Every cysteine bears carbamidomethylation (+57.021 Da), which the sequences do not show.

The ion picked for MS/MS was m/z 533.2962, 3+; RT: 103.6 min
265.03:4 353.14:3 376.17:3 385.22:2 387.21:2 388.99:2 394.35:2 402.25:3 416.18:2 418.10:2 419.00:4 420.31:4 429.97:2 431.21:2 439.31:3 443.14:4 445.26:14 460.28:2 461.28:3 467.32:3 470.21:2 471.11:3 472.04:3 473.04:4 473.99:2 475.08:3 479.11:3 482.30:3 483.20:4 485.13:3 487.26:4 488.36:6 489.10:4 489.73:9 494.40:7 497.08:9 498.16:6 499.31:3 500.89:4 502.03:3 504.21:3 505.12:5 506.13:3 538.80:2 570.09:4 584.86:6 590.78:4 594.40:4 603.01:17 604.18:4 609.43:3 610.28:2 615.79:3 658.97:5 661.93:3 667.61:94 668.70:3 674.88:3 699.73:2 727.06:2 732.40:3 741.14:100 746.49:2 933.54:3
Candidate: DRIFGKVFLQEFV (almost certain)
Modifications: none
Formula: C77H116N18O19
Explained intensity: 53%
Bonds covered: 4 of 12
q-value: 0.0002
Protein match: Actin-related protein 2/3 complex subunit 2 (arc2, O14241)
Taxon: Schizosaccharomyces pombe
Observed mass: 1596.867 Da
Peak assignments: {"b3": 385.22, "y3": 394.35, "b11^3": 445.26, "b10^2": 603.01, "b11^2": 667.61, "b12^2": 741.14}

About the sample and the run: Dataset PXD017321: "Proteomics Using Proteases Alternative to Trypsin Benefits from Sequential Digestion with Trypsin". Taxonomy: Schizosaccharomyces pombe OY26. Sample conditions: strain: oy26; material: whole cell lysate; extract: in-gel digest with AspN. Digest: Asp-N. Instrument: LTQ Orbitrap Elite (fragmentation by CID). Fragments were measured at unit resolution, so match them within 0.5 m/z.